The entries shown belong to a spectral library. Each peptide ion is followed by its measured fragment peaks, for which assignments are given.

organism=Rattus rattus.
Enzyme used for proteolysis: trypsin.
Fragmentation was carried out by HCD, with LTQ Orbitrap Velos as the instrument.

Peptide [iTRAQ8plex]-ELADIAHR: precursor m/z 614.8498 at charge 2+
102.055 8 imm E
110.071 100 imm H
112.087 8 imm R-NH3
128.062 4
129.102 7
130.098 7
136.076 11
138.066 5
139.087 7
141.094 15
143.100 13
145.101 15
147.109 8
149.117 4
153.108 4
155.093 13
156.077 8
157.098 8
158.092 23 y1-NH3
159.104 13
161.111 11
163.111 10
165.118 6
166.061 4
175.119 70 y1
180.088 8
181.108 10
187.071 4
187.127 6
192.077 8
201.123 6
201.184 50
203.184 28
205.190 15
209.103 27
215.138 9
219.194 12
221.195 4
234.135 5
243.134 6
252.146 18
277.141 8
278.125 9
288.145 6
295.152 18 y2-NH3
300.156 15 int(LAD)
304.226 6
305.208 5 whole tag
312.178 7 y2
322.188 6 int(IAH)
329.153 6
366.189 10 y3-NH3
383.218 7 y3
406.256 4 a1
411.190 4
434.252 33 b1
444.764 15
444.942 6
445.120 17
445.792 7
496.300 24 y4
547.335 6 b2
618.378 4 b3
733.399 14 b4
Confidence in the match: very high, 99%

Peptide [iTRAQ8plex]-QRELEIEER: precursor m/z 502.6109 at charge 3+
102.055 37 imm E
110.071 9
112.087 19 imm R-NH3
136.076 9
139.087 7
141.094 13
143.100 13
145.102 11
147.109 10
153.109 40
154.061 7
158.093 26 y1-NH3
158.117 7
159.104 12
161.111 12
163.111 11
175.119 100 y1
197.128 9
201.184 30
203.184 15
205.190 9
215.139 17 int(EL-CO)
219.194 13
226.118 8
227.103 9
243.134 14 int(EL)
251.114 8
252.097 6
259.092 6 int(EE)
269.125 20
287.135 14 y2-NH3
295.189 14 b2++
304.162 76 y2
305.209 8 whole tag
345.712 14
354.164 6
359.710 26 b3++
380.156 8
398.166 9
402.254 14
416.252 14 b4++
433.205 14 y3
433.269 23 b1
445.120 11
445.250 9
445.300 7
445.793 8
450.297 8
451.316 9
466.775 34
480.774 76 b5++
523.318 7
537.320 7 b6++
546.288 28 y4
572.343 16 b2-NH3
601.836 7 b7++
657.320 10 y5-H2O
675.331 17 y5
701.386 19 b3-NH3
788.416 16 y6
899.440 7 y7-H2O
917.456 11 y7
932.545 12 a5
960.539 24 b5
Confidence in the match: very high, 99%

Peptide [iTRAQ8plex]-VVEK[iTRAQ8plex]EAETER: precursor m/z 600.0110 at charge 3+
102.055 10 imm E
110.072 5
112.087 6 imm R-NH3
139.087 9
141.094 24
143.101 25
145.108 23
147.109 21
149.117 9
157.098 7
158.092 10 y1-NH3
158.118 8
159.104 18
161.111 21
163.111 17
165.118 9
175.119 53 y1
187.126 5
188.110 9
188.153 4
201.184 100
203.184 56
205.190 24
219.194 40
221.194 20
223.201 9
231.097 4
304.163 4 y2
304.227 12
305.210 25 whole tag
344.164 5
376.280 13
388.281 4
404.279 60 b1
405.210 15 y3
418.293 10
420.238 5
434.253 6
444.586 11
444.923 22
445.120 17
445.250 13
445.305 4
445.788 6
451.315 19
503.348 10 b2
517.362 4
534.254 5 y4
568.345 5
604.396 4 a3
605.290 22 y5
619.407 6
632.391 7 b3
682.401 4
716.314 5 y6-H2O
734.332 14 y6
747.409 7
795.488 5
831.479 6
862.410 5
893.538 10
894.555 11
1090.531 7
1189.611 6
Confidence in the match: very high, 99%

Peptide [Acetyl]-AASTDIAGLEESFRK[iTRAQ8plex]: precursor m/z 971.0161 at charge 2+
131.081 7 int(AS-CO)
141.066 8 int(AS-H2O)
141.094 7
143.101 7
145.107 7
147.109 6
157.097 6 a2
159.076 22 int(AS)
171.076 26
185.092 100 b2
201.124 9
201.184 52
203.184 28
205.190 13
217.082 12 int(TD)
219.194 18
221.194 11
224.103 12
226.118 7
242.114 13
242.150 6 int(IAG)
244.129 28 a3
254.113 61 b3-H2O
268.093 11
272.124 86 b3
286.103 50 int(STD-H2O)
304.114 55 int(STD)
305.210 6 whole tag
330.166 6 int(TDI)
331.125 6
337.151 66
339.129 14
355.161 76 b4-H2O
357.140 52
373.171 11 b4
375.151 71 int(ASTD)
421.262 8
445.120 39
451.315 29 y1
452.177 32
470.188 74 b5-H2O
485.783 10
488.197 50 b5
538.262 5
590.389 5 y2-NH3
601.283 16 b6
607.413 8 y2
635.358 17 y8++
670.876 19 y9++
727.418 19 y10++
754.486 8 y3
824.492 7 y4-NH3
837.411 12
841.516 30 y4
890.440 6
908.448 16
1021.531 7
1099.602 29 y6
1149.627 8
1212.688 11 y7
1252.681 6 y8-NH3
1269.707 49 y8
1340.743 48 y9
1453.834 6 y10
Confidence in the match: very high, 99%